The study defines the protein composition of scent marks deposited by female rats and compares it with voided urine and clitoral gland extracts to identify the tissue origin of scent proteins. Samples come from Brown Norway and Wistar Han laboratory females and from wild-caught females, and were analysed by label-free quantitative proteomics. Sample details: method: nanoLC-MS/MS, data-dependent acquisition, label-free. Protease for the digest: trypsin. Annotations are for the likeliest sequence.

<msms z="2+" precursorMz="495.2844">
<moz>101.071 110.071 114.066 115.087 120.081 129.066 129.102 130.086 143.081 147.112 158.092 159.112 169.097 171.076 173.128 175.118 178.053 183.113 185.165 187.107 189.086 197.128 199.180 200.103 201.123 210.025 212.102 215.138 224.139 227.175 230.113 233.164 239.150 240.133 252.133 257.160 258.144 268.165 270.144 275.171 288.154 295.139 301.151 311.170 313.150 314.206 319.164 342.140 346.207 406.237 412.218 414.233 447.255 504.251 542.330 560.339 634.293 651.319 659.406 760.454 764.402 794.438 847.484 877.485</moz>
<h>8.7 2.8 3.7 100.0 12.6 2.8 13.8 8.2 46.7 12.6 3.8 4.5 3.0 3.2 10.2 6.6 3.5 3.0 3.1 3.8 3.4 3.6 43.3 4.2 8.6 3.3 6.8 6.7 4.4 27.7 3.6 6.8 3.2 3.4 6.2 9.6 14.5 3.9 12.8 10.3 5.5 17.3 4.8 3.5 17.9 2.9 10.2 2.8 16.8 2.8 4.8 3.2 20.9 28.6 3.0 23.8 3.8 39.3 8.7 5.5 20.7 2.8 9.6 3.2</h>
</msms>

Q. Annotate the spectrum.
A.
147.112: y1
275.171: y2
346.207: y3
447.255: y4
560.339: y5
659.406: y6
760.454: y7
847.484: y8
143.081: b1
230.113: b2
129.102: y1-H2O
130.086: y1-NH3
257.160: y2-H2O
258.144: y2-NH3
542.330: y5-H2O
212.102: b2-H2O
313.150: b3-H2O
412.218: b4-H2O
115.087: a1
171.076: int. ST-H2O
173.128: int. TV-CO
183.113: int. TV-H2O
189.086: int. ST
197.128: int. LT-H2O
200.103: int. AQ
201.123: int. TV
215.138: int. LT
270.144: int. STV-H2O
288.154: int. STV
301.151: int. TAQ
314.206: int. TVL
414.233: int. LTAQ
101.071: imm(Q)

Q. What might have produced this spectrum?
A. (carb)-VSTVLTAQK
Match confidence: 0.90

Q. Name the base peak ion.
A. mz=115.087; ion=a1; description=the first residue (V), charge 1+, minus CO

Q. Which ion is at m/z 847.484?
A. That peak, m/z 847.484, is y8: the last 8 residues (STVLTAQK), charge 1+.

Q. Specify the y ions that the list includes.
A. y1, y2, y3, y4, y5, y6, y7 and y8.

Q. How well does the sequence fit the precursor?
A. Against the calculated m/z of 495.2849, the error is -1.1 ppm.